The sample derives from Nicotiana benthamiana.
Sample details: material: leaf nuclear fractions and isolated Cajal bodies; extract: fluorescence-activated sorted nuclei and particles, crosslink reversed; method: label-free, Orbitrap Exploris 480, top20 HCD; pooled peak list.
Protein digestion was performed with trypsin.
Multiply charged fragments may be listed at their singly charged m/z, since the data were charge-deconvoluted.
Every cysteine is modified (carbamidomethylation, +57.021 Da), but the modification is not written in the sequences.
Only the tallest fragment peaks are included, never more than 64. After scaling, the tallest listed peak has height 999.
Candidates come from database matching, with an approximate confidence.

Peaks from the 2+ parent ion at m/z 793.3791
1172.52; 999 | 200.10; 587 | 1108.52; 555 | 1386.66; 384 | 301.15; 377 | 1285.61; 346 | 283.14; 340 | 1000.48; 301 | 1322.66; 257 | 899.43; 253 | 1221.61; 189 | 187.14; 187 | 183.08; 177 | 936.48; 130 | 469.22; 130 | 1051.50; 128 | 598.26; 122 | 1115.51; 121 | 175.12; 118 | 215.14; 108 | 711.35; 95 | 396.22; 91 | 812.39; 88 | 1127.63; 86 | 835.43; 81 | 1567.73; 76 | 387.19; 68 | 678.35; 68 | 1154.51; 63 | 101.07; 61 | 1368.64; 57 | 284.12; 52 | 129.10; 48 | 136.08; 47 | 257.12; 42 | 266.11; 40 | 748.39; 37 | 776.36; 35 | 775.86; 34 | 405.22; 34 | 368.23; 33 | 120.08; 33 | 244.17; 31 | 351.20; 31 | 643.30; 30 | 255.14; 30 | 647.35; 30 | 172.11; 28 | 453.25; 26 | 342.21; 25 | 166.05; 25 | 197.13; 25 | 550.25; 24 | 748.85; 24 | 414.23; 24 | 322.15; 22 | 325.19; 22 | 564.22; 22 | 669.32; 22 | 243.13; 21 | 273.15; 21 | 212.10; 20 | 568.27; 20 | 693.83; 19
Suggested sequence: AQTLGDTSTLEFM[+15.9949]R (very strong)
PTMs: oxidation on M13 | Share of listed intensity explained: 90% | Bond coverage: 12 of 13 | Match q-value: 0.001 | Order not fixed by the main ion series: A1-Q2
Fragment ions:
mz,ion
1172.52,y10+
200.10,b2+
1108.52,y10-CH4SO+
1386.66,y12+
301.15,b3+
1285.61,y11+
283.14,b3-H2O+
1000.48,y8+
1322.66,y12-CH4SO+
899.43,y7+
1221.61,y11-CH4SO+
187.14,TL-CO internal
183.08,b2-NH3+
936.48,y8-CH4SO+
469.22,y3+
1051.50,y9-CH4SO+
598.26,y4+
1115.51,y9+
175.12,y1+
215.14,TL internal
711.35,y5+
396.22,b4-H2O+
812.39,y6+
835.43,y7-CH4SO+
387.19,TLGD internal
1154.51,y10-H2O+
101.07,Imm-Q
1368.64,y12-H2O+
284.12,b3-NH3+
748.39,y6-CH4SO+
405.22,y3-CH4SO+
120.08,Imm-F
643.30,y11++
647.35,y5-CH4SO+
172.11,a2+
453.25,b5-H2O+
197.13,TL-H2O internal
748.85,y13-H2O++
414.23,b4+
322.15,y2+
669.32,b7-H2O+
243.13,LE internal
273.15,a3+
568.27,b6-H2O+
693.83,y12++